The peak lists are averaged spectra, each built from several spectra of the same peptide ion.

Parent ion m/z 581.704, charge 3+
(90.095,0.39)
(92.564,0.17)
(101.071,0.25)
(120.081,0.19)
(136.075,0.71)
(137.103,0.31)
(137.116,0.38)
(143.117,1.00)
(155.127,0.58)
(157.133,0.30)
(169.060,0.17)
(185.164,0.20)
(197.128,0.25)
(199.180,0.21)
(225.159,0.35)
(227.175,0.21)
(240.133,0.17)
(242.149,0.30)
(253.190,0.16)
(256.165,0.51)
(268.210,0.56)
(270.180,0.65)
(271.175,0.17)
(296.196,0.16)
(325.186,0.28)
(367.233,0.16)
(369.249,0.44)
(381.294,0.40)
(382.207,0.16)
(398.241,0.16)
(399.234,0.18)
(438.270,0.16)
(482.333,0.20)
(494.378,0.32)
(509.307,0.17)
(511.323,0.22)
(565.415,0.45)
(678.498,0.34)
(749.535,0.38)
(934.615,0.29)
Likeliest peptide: VAVLGAAGGIGQALALLLK(+8)
Conf.: 0.99
Mods: a heavy SILAC label on K19
Monoisotopic mass: 1742.0909 Da
Intensity explained: 59%
Protein match: Malate dehydrogenase (mdh, P61889)
Protein's organism: Escherichia coli
Stretches of unproven order: V1-V3, L4-A6, A7-I10, G11-Q12
Labelled peaks: 143.117 -> a2 | 270.180 -> b3 | 155.127 -> y1 | 268.210 -> y2 | 256.165 -> ALA internal | 565.415 -> y5 | 369.249 -> ALAL internal | 381.294 -> y3 | 137.116 -> y1-H2O | 749.535 -> y7 | 678.498 -> y6 | 494.378 -> y4 | 242.149 -> LGA internal | 934.615 -> y9 | 101.071 -> immonium Q | 511.323 -> b6 | 227.175 -> LL internal | 199.180 -> LL-CO internal

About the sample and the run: Sample organism: Escherichia coli. Fragmentation was done with HCD.